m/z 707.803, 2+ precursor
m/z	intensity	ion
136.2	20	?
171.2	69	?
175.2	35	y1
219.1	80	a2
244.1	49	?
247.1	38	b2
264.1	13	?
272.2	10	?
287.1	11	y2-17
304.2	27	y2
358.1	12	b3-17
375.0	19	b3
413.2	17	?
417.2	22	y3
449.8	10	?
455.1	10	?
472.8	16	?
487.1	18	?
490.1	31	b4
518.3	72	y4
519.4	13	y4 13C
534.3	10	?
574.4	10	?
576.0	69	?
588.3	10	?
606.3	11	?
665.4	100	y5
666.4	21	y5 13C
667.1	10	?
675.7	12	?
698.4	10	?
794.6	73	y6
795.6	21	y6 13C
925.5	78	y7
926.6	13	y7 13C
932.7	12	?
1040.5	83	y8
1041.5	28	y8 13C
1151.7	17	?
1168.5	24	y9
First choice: DMQDMEFTIER
Confidence: 0.99
Measured neutral mass: 1413.591 Da; Residues the ladder does not order: D1-M2

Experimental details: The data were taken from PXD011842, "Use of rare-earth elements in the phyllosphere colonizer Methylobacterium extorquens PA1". The sample analysed here came from Methylorubrum extorquens PA1. The enzyme used for digestion was trypsin. These are HCD spectra acquired on Orbitrap Fusion. Fragment m/z values are accurate only to about 0.5.